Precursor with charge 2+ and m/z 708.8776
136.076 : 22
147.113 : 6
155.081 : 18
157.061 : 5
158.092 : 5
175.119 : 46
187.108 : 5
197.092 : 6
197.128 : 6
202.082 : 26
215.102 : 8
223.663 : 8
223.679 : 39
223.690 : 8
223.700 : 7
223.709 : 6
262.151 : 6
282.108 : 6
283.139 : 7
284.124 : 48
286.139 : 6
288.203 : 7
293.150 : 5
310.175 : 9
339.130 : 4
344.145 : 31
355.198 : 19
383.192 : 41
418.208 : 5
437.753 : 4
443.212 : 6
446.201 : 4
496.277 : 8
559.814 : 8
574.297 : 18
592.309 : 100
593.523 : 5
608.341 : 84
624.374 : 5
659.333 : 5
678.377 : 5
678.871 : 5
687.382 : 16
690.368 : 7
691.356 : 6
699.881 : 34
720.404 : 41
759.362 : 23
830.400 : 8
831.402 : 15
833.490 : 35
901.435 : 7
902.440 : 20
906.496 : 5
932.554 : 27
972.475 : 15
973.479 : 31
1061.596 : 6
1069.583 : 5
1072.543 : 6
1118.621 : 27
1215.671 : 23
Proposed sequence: SNPGEVIKPGQYK
How sure: 99%
Also possible: n/a
PTMs: none; Molecular formula: C63H101N17O20; Error: -0.2 ppm; Matched intensity: 55%; Bond coverage: 9 of 12; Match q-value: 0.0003
Fragment annotation: y1 147.113, y2 310.175, y5 592.309, y6 720.404, y7 833.490, y8 932.554, y9 1061.596, y10 1118.621, y10(2+) 559.814, y11 1215.671, y11(2+) 608.341, b2 202.082, y2-NH3 293.150, b3-NH3 282.108, b4-NH3 339.130, int PG 155.081, int PGQ 283.139, int PGE 284.124, int GEV 286.139, int PGEV 383.192, int PGQY 446.201, int PGEVI 496.277, int PGEVIK 624.374, immonium Y 136.076

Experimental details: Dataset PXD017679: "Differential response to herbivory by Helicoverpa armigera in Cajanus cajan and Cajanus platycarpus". Organism: Cajanus cajan. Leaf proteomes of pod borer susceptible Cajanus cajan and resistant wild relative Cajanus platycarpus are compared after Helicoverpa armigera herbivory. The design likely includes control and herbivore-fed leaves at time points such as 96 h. Conditions of this sample: material: leaf. Digestion protease: trypsin. Acquisition was done on Q Exactive HF.